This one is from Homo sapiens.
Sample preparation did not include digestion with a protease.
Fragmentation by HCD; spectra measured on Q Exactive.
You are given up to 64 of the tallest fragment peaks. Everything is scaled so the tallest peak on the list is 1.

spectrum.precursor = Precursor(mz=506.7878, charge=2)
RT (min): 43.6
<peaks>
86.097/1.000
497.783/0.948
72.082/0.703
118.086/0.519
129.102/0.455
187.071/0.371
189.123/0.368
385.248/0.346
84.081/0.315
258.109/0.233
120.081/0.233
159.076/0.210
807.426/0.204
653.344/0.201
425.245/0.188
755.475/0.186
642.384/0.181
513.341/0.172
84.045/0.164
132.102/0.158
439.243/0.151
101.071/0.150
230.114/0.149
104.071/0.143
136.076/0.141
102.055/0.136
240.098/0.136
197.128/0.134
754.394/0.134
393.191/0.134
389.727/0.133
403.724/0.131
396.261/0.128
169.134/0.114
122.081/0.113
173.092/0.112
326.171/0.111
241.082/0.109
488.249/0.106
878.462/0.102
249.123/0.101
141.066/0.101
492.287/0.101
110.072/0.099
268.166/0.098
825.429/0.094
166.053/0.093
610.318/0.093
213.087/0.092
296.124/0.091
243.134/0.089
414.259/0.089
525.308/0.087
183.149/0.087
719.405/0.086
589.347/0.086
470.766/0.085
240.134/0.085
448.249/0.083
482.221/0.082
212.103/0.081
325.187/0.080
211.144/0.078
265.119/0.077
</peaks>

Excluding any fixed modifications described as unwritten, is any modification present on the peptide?
No, none to report.

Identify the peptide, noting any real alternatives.
QEIEKPVAV
Confidence: 99%

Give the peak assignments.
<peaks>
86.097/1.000 Imm-L/I
497.783/0.948 parent-H2O++
72.082/0.703 Imm-V
118.086/0.519 y1+
129.102/0.455 ?
187.071/0.371 ?
189.123/0.368 y2+
385.248/0.346 y4+
84.081/0.315 Imm-K-NH3
258.109/0.233 b2+
120.081/0.233 ?
159.076/0.210 ?
807.426/0.204 b7-NH3+
653.344/0.201 ?
425.245/0.188 ?
755.475/0.186 y7+
642.384/0.181 y6+
513.341/0.172 y5+
84.045/0.164 Imm-E-H2O
132.102/0.158 ?
439.243/0.151 b8-H2O++
101.071/0.150 a1+
230.114/0.149 a2+
104.071/0.143 ?
136.076/0.141 ?
102.055/0.136 Imm-E
240.098/0.136 b2-H2O+
197.128/0.134 internal-PV
754.394/0.134 ?
393.191/0.134 ?
389.727/0.133 ?
403.724/0.131 b7-H2O++
396.261/0.128 internal-KPVA
169.134/0.114 internal-PV-CO
122.081/0.113 ?
173.092/0.112 ?
326.171/0.111 ?
241.082/0.109 b2-NH3+
488.249/0.106 ?
878.462/0.102 b8-NH3+
249.123/0.101 ?
141.066/0.101 ?
492.287/0.101 ?
110.072/0.099 ?
268.166/0.098 internal-PVA
825.429/0.094 ?
166.053/0.093 ?
610.318/0.093 b5-H2O+
213.087/0.092 ?
296.124/0.091 ?
243.134/0.089 internal-EI
414.259/0.089 ?
525.308/0.087 ?
183.149/0.087 ?
719.405/0.086 ?
589.347/0.086 ?
470.766/0.085 ?
240.134/0.085 ?
448.249/0.083 b8++
482.221/0.082 b4-H2O+
212.103/0.081 ?
325.187/0.080 ?
211.144/0.078 ?
265.119/0.077 ?
</peaks>